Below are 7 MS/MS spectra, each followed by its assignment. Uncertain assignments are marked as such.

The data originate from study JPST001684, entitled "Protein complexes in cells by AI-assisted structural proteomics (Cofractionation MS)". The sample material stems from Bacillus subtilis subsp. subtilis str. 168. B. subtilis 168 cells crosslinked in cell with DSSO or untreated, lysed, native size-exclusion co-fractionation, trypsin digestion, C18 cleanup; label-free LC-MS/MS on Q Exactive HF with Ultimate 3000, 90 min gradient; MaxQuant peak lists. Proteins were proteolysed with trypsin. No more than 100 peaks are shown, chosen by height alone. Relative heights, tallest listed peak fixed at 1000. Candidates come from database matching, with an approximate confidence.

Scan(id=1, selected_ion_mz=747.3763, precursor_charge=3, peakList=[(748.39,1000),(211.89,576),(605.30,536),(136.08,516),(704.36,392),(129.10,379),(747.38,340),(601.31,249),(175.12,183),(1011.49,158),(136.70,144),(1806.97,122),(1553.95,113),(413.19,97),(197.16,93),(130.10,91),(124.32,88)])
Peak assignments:
y1	175.12
y5	605.30
y6	704.36
y9	1011.49
prec 3+	747.38
imm. Y	136.08
Possible sequences:
1. KLILNDSTNTESGYVSNQTR (confidence 0.60)

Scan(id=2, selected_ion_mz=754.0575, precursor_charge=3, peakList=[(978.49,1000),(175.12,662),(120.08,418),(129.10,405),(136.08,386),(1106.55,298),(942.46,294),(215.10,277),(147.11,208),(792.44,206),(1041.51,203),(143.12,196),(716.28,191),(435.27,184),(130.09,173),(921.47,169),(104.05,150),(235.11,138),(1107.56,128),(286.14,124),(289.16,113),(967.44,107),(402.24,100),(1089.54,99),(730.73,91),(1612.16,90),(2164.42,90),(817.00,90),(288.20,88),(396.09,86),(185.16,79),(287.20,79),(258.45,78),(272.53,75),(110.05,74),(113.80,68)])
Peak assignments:
y1	175.12
y2	289.16
y3	402.24
y6	792.44
y7	921.47
y8	978.49
y9	1106.55
b9	942.46
b10	1041.51
y9-NH3	1089.54
internal-VD	215.10
internal-DGL	286.14
imm. Y	136.08
Possible sequences:
1. EANKDGLVDVLQGEYNLLNR (confidence 0.90)
PTMs: none
Mass error: +0.5 ppm
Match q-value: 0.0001
Order taken from the database: E1-D9, Y15-L17

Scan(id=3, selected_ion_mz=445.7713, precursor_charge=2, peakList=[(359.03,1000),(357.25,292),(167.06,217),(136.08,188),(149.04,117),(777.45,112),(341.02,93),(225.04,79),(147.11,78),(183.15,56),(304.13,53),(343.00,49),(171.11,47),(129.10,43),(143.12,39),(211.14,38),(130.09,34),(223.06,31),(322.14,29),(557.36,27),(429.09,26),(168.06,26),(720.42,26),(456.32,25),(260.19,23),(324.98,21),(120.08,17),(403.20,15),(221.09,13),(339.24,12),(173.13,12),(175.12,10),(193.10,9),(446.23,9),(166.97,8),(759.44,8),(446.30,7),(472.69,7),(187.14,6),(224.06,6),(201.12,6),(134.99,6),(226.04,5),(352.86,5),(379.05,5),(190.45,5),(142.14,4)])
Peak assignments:
y1	147.11
y2	260.19
y3	357.25
y4	456.32
y5	557.36
y6	720.42
y7	777.45
b2	171.11
y1-H2O	129.10
y1-NH3	130.09
y3-H2O	339.24
y7-H2O	759.44
a2	143.12
internal-GYT-H2O	304.13
internal-GYT	322.14
imm. Y	136.08
Possible sequences:
1. LGYTVPIK (confidence 0.99)
PTMs: none
Mass error: +0.8 ppm
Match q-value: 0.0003
Order taken from the database: none

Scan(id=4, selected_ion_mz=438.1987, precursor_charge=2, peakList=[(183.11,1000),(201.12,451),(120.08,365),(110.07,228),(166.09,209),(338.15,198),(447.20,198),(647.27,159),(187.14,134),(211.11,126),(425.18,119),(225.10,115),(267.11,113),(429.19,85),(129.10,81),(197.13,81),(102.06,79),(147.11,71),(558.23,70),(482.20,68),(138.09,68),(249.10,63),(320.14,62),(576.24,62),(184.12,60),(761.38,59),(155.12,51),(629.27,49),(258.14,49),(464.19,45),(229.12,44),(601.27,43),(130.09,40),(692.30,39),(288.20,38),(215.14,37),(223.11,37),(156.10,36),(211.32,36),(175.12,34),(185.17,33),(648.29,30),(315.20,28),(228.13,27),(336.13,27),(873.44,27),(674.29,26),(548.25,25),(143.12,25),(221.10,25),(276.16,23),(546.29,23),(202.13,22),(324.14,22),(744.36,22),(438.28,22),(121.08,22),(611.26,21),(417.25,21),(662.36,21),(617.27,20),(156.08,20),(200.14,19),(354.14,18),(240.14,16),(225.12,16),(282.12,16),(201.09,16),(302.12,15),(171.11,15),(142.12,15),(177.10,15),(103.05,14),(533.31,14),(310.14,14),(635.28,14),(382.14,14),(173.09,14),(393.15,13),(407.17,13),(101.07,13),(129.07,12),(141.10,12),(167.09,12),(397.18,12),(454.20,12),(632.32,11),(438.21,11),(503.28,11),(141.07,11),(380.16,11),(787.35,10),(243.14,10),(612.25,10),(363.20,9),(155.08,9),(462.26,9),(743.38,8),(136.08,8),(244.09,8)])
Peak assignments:
y1	166.09
y2	223.11
y3	310.14
y4	447.20
y5	576.24
y6 2+	324.14
b2	229.12
y4-H2O	429.19
y5-H2O	558.23
y6-H2O	629.27
b2-H2O	211.11
b5-H2O	548.25
b6-H2O	635.28
b7-H2O	692.30
a1	102.06
a2	201.12
internal-VA-CO	143.12
internal-VA	171.11
internal-AE-CO	173.09
internal-AE	201.09
internal-HS	225.10
internal-EH-H2O	249.10
internal-EH	267.11
internal-HSG	282.12
internal-AEH-H2O	320.14
internal-EHS-H2O	336.13
internal-AEH	338.15
internal-EHS	354.14
internal-AEHS	425.18
imm. H	110.07
imm. F	120.08
imm. F isotope	121.08
y1 isotope	167.09
a2 isotope	202.13
Possible sequences:
1. EVAEHSGF (confidence 0.99)
PTMs: none
Mass error: +0.9 ppm
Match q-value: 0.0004
Order taken from the database: E1-V2

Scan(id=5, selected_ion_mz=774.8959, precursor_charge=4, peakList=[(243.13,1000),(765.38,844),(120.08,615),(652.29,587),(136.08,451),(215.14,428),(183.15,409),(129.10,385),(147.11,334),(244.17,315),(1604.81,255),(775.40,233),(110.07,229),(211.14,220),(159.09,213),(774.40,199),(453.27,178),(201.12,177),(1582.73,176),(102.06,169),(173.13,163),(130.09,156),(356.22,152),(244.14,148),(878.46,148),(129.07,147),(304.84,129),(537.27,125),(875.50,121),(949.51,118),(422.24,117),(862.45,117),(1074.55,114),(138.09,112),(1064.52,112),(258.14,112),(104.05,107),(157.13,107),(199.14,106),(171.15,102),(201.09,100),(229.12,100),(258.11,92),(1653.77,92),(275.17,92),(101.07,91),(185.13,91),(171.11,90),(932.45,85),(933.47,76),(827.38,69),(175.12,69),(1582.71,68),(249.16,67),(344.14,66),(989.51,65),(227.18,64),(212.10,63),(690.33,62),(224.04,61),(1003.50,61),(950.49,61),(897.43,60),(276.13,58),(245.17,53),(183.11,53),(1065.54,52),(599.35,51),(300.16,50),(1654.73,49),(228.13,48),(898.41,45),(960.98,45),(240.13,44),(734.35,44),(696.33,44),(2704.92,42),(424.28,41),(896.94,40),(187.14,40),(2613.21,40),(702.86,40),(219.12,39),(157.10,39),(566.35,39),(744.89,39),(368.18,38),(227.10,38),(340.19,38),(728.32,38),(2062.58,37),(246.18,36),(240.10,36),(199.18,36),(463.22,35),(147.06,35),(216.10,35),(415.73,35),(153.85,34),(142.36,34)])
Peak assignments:
y1	147.11
y2	275.17
y2 2+	138.09
y3	422.24
y4	537.27
y5	652.29
y6	765.38
y7	878.46
y8	949.51
y9	1064.52
b2	243.13
b3	356.22
b4	453.27
b5	566.35
b19 2+	1074.55
y1-H2O	129.10
y1-NH3	130.09
y2-NH3	258.14
b19-H2O 2+	1065.54
a2	215.14
internal-AL-CO	157.13
internal-LP-CO	183.15
internal-AL	185.13
internal-LL-CO	199.18
internal-DL-CO	201.12
internal-LP	211.14
internal-PE	227.10
internal-LL	227.18
internal-DL	229.12
internal-QE	258.11
internal-FQ	276.13
internal-LDA	300.16
internal-ELP	340.19
internal-DLD	344.14
imm. Q	101.07
imm. E	102.06
imm. F	120.08
b2 isotope	244.14
Possible sequences:
1. LELPIPEDKKQEPASEDLDALLDDFQK (confidence 0.99)
PTMs: none
Mass error: -0.2 ppm
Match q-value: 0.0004
Order taken from the database: L1-E2, P6-L18

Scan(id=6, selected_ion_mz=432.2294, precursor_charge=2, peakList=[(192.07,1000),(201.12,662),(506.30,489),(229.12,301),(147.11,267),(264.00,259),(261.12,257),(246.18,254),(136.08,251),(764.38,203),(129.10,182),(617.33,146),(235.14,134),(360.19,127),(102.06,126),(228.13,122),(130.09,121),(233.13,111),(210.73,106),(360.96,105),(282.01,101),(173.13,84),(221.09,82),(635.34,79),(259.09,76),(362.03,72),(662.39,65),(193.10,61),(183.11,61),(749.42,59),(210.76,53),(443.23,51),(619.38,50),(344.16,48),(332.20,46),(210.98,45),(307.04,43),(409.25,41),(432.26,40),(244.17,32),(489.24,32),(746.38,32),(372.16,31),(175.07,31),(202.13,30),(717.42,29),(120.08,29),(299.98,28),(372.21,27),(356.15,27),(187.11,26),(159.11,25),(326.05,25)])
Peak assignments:
y1	147.11
y2	246.18
y3	409.25
y4	506.30
y5	635.34
y6	764.38
b2	229.12
y1-H2O	129.10
y1-NH3	130.09
y5-H2O	617.33
y6-H2O	746.38
a2	201.12
internal-PY-CO	233.13
internal-EE	259.09
internal-PY	261.12
internal-EEP	356.15
internal-PYV	360.19
internal-EPYV	489.24
imm. E	102.06
imm. Y	136.08
a2 isotope	202.13
Possible sequences:
1. VEEPYVK (confidence 0.99)
PTMs: none
Mass error: +0.7 ppm
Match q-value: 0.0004
Order taken from the database: none

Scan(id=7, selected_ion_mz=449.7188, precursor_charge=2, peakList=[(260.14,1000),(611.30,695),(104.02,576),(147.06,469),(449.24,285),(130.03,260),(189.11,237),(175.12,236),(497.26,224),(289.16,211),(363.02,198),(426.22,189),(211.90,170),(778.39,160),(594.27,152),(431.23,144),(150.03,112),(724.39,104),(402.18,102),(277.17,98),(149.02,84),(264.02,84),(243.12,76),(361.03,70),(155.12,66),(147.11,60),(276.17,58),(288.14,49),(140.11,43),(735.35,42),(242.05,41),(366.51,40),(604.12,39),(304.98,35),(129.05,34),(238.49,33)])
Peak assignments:
y1	175.12
y2	289.16
y3	426.22
y4	497.26
y5	611.30
y6	724.39
b2	288.14
b3	402.18
y5-NH3	594.27
a1	147.06
a2	260.14
Possible sequences:
1. C[+71.0371]LNAHNR (confidence 0.90)